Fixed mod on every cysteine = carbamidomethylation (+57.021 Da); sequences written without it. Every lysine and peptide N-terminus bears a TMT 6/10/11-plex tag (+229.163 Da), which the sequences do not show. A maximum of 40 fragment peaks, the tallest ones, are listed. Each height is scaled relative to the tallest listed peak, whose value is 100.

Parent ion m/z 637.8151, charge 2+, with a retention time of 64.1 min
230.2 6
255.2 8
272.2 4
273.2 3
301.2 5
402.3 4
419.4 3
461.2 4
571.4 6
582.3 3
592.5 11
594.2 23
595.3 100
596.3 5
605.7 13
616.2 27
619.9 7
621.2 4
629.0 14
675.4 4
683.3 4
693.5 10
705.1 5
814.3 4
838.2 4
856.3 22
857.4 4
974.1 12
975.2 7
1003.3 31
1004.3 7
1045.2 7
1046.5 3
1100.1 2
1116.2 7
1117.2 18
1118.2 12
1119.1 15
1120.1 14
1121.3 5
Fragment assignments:
255.2,y2-17
272.2,y2
301.2,b1
402.3,y3-17
461.2,b2
582.3,y4
592.5,b3
629.0,precursor-18^2+
675.4,b4-18
683.3,y5
693.5,b4
814.3,y6
838.2,b5-18
856.3,b5
857.4,b5 isotope
974.1,y7
975.2,y7 isotope
1003.3,b6
1004.3,b6 isotope
Candidates:
* ACMTYFPR	99%
Modifications: only the fixed ones | Formula: C54[13C]4H88N13[15N]O14S2 | Calculated mass: 1273.6150 Da | Error: +0.5 ppm | Intensity explained: 36% | Cleavages seen: 6 of 7 | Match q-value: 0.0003 | From protein: Proline-, glutamic acid- and leucine-rich protein 1 (PELP1, Q8IZL8) | Order taken from the database: P7-R8

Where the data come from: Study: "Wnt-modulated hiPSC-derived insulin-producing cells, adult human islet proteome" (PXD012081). The analysed material came from Homo sapiens. Enzymatic digestion was performed using trypsin. The mass spectrometer used was Orbitrap Fusion, with CID as the fragmentation method. Low-resolution MS/MS; allow 0.5 m/z on fragment masses.